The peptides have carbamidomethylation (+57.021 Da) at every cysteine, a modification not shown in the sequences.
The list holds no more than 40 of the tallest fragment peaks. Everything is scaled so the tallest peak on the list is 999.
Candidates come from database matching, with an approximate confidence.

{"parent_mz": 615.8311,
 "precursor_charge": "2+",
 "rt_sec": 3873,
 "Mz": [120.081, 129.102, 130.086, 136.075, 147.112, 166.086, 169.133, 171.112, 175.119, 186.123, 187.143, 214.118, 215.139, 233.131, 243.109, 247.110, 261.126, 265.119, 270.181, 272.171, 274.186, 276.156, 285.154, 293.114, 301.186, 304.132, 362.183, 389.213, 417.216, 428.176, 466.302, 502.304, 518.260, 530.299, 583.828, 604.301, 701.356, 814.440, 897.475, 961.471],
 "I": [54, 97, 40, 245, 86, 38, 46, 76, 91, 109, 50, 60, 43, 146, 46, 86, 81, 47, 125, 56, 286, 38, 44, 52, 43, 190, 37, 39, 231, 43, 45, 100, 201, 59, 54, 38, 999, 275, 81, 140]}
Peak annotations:
171.112	b2
175.119	y1
233.131	internal M[+15.9949]L-CO
247.110	internal VM[+15.9949]
261.126	internal M[+15.9949]L
270.181	b3
274.186	y2
304.132	internal GVM[+15.9949]
389.213	y3
417.216	b4
428.176	internal PSQD
466.302	b5-CH4SO
502.304	a5
530.299	b5
583.828	p-CH4SO²⁺
604.301	y5
701.356	y6
814.440	y7
897.475	y8-CH4SO
961.471	y8
Leading candidate: LGVM[+15.9949]LPSQDVR
Match confidence: 0.99
Next best: none
Mods: oxidation on M4 | Calculated monoisotopic mass: 1229.6438 Da | Share of listed intensity explained: 69% | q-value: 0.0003 | Neutral mass: 1229.648 Da | Stretches of unproven order: L1-G2, S7-Q8

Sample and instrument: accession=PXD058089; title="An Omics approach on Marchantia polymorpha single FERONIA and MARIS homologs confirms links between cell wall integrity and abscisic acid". Source species: Marchantia polymorpha. Proteins were subjected to digestion with trypsin. The measurements used Q Exactive Plus as the mass spectrometer and HCD for fragmentation.